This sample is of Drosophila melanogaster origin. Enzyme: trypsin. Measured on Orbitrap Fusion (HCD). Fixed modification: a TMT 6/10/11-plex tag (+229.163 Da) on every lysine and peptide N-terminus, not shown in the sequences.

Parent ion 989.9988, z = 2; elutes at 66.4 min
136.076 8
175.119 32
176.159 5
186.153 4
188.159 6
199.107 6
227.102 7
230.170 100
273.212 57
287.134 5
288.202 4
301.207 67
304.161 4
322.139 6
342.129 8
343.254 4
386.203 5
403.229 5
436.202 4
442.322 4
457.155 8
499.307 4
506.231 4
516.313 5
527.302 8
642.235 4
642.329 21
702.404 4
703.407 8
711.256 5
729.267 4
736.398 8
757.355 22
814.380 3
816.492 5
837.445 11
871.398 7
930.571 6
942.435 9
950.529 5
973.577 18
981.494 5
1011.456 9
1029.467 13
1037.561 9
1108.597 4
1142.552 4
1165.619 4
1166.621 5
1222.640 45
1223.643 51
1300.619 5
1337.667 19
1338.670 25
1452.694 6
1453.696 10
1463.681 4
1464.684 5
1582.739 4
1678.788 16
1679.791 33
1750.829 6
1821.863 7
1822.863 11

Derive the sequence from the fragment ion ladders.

Converting the precursor at m/z 989.9988 (2+) to neutral mass gives 1977.983 Da.

With water plus a proton (19.018) as the starting point, the y ladder from the C-terminus reads:
y1 175.119: +156.101 = R
y2 304.161: +129.042 = E
y3 403.229: +99.068 = V
y4 516.313: +113.084 = L/I
y6 736.398: +220.085 = perhaps G + Y (order unknown)
y7 837.445: +101.047 = T
y8 950.529: +113.084 = L/I
y9 1037.561: +87.032 = S
y10 1108.597: +71.036 = A
y11 1165.619: +57.022 = G
y12 1222.640: +57.021 = G
y13 1337.667: +115.027 = D
y14 1452.694: +115.027 = D
y16 1678.788: +226.094 = perhaps E + P (order unknown)
Spacing between the final y ion and MH+: 300.20 = A with the terminal +229.16

b ladder (N-terminus first), start = proton (1.007):
b1 301.207: +300.200 = A with the terminal +229.16
b3 527.302: +226.095 = perhaps E + P (order unknown)
b4 642.329: +115.027 = D
b5 757.355: +115.026 = D
b6 814.380: +57.025 = G
b7 871.398: +57.018 = G
b8 942.435: +71.037 = A
b9 1029.467: +87.032 = S
b10 1142.552: +113.085 = L/I
b12 1300.619: +158.067 = perhaps A + S, or G + T (order unknown)
b13 1463.681: +163.062 = Y

Across the two ladders, b 1300.619 to the complement of y 736.398: 57.02 = G

Together the steps give A[gap 226.095]DDGGASLTGYLVER, with each open stretch written as its mass. L stands for leucine or isoleucine, which have the same mass.

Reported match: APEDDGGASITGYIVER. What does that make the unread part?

PE weighs 226.095, for the gap of 226.095.
Calculated mass 1977.985 Da; observed 1977.983 Da.

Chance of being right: 99%
Peak annotations: 175.119 is y1, 304.161 is y2, 403.229 is y3, 516.313 is y4, 736.398 is y6, 837.445 is y7, 950.529 is y8, 1037.561 is y9, 1108.597 is y10, 1165.619 is y11, 1222.640 is y12, 1337.667 is y13, 1452.694 is y14, 1678.788 is y16, 301.207 is b1, 527.302 is b3, 642.329 is b4, 757.355 is b5, 814.380 is b6, 871.398 is b7, 942.435 is b8, 1029.467 is b9, 1142.552 is b10, 1300.619 is b12, 1463.681 is b13, 287.134 is y2-NH3, 386.203 is y3-NH3, 1011.456 is b9-H2O, 273.212 is a1, 499.307 is a3, 981.494 is parent-NH3++, 199.107 is int. PE-CO, 227.102 is int. PE, 322.139 is int. TGY, 342.129 is int. PED, 457.155 is int. PEDD, 136.076 is Y immonium, 230.170 is cleaved tag, 1166.621 is y11 iso1, 1223.643 is y12 iso1, 1338.670 is y13 iso1, 1453.696 is y14 iso1, 1464.684 is b13 iso1